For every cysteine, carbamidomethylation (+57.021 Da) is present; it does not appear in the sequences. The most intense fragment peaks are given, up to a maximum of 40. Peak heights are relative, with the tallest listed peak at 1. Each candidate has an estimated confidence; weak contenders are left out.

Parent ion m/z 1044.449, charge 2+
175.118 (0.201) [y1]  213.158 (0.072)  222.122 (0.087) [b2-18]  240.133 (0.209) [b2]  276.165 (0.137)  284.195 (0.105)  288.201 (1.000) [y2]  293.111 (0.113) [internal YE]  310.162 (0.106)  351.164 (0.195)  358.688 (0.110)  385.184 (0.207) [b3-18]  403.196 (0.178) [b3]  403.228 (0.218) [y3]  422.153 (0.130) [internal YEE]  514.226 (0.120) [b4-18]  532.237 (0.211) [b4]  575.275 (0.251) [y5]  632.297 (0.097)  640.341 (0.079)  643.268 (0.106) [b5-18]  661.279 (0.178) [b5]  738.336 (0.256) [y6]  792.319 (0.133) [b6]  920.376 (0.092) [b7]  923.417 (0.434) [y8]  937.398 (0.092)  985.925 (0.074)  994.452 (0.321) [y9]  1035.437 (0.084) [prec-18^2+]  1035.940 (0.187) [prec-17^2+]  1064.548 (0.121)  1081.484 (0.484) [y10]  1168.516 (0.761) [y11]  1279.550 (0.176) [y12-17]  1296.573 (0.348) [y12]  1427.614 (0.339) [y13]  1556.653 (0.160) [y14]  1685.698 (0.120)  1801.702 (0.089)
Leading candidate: [Gln->pyro-Glu]-QKYEEMQSSAGQYGDDLR
Estimated confidence: 99%
Close rivals: none close
PTMs: cyclisation to pyroglutamate on the N-terminus
Calculated mass: 2086.8902 Da
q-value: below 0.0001
Measured neutral mass: 2086.883 Da

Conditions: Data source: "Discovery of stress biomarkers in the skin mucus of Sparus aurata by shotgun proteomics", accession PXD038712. The analysed material came from Sparus aurata. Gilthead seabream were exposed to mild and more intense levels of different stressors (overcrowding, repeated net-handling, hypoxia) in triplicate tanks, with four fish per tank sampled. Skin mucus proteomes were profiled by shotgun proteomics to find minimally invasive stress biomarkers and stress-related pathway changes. Sample conditions: material: skin mucus; treatment: repeated net-handling. Digestion protease: trypsin. Mass spectrometer: Q Exactive.